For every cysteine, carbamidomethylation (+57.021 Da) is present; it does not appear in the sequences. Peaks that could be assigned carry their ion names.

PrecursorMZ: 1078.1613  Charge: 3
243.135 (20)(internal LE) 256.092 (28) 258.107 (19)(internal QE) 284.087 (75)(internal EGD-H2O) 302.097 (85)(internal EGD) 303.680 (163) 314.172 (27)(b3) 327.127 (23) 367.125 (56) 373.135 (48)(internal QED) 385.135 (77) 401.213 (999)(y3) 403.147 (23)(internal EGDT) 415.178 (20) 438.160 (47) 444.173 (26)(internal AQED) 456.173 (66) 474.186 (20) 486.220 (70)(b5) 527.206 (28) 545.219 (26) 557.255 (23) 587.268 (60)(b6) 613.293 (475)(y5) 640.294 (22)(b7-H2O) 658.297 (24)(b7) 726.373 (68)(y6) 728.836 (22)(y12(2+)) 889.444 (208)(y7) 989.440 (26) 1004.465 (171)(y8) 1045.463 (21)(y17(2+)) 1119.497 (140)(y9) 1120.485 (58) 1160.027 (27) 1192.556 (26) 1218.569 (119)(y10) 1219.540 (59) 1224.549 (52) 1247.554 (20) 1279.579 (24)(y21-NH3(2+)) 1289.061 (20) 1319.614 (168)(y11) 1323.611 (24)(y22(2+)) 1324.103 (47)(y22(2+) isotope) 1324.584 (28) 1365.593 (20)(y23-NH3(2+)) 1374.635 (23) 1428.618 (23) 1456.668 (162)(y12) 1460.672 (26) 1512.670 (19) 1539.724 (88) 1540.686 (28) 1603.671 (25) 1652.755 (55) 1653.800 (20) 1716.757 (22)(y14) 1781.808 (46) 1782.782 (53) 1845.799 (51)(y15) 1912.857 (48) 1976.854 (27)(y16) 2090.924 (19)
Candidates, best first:
  ALEGDTAQEDIIMELM[Oxidation]HTVDDYIPDPER (0.55)
  ALEGDTAQEDIIM[Oxidation]ELMHTVDDYIPDPER (0.45)
Protein: Elongation factor Tu (tuf, P72483); Position in protein: 181-208; Protein's organism: Streptococcus mutans

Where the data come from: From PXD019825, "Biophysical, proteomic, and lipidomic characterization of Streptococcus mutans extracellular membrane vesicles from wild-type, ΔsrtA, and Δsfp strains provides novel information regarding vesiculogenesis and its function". Source organism: Streptococcus mutans serotype C. Recorded for this sample: material: cytoplasmic membrane; medium: Terleckyj defined medium; genotype: wild type. Protein digestion was performed with trypsin. Which instrument? Q Exactive HF.